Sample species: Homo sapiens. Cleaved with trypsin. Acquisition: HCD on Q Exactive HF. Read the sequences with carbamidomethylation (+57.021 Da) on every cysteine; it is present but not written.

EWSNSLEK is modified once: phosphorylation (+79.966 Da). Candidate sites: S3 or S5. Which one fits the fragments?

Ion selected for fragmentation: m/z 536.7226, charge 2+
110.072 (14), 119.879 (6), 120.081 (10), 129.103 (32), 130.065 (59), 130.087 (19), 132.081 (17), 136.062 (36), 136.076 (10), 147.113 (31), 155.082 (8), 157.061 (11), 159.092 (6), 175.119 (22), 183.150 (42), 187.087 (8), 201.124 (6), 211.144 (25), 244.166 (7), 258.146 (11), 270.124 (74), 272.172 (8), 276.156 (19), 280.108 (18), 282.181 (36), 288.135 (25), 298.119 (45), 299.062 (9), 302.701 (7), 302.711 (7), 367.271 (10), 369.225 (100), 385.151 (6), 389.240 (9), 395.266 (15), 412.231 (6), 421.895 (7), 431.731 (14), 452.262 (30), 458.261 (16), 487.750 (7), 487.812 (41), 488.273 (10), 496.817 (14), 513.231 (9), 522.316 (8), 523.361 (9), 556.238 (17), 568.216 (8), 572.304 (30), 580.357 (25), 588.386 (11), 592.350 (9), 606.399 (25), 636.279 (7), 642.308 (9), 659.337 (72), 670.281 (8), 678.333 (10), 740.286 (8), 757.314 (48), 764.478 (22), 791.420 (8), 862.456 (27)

The site is S5, and the peptide is written EWSNS(ph)LEK. It is S5, and not S3, that fits y4 at 556.238 and y5 at 670.281.

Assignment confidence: very high, 99%
Fragment assignments: 659.34: y6-H3PO4 | 757.31: y6 | 298.12: b2-H2O | 129.10: y1-H2O | 147.11: y1 | 572.30: y5-H3PO4 | 288.14: a2 | 276.16: y2 | 130.09: y1-NH3 | 556.24: y4 | 458.26: y4-H3PO4 | 258.15: y2-H2O | 389.24: y3 | 670.28: y5 | 740.29: y6-NH3 | 385.15: b3-H2O | 159.09: immonium W